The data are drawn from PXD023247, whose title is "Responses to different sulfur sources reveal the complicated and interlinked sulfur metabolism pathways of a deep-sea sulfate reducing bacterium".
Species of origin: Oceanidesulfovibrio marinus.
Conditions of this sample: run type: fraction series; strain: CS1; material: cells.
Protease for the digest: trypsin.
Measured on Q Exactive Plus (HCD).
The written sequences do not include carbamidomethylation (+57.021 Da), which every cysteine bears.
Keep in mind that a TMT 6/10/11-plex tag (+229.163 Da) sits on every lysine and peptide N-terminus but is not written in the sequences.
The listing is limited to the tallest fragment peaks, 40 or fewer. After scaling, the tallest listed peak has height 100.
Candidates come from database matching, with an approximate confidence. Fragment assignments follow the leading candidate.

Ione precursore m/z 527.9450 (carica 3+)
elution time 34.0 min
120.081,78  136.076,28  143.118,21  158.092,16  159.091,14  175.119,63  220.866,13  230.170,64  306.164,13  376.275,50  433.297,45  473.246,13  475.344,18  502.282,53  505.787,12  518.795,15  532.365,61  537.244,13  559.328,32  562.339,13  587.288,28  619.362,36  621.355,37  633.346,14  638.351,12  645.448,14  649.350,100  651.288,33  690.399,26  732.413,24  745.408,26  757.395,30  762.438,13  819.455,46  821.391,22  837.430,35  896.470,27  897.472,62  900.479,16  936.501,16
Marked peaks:
159.091  W immonium
230.170  tag ion
376.275  y1
433.297  y2
559.328  b3
562.339  y3
619.362  y4
690.399  y5
745.408  b4
837.430  y6
Assignment: LTDWM(+15.99)AGEGK
P(correct): 0.90
Formula: C64[13C]8H114N14[15N]2O21S; Theoretical neutral mass: 1580.8274 Da; Share of listed intensity explained: 27%; Backbone bonds with an ion: 7 of 9; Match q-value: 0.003; Precursor neutral mass: 1580.813 Da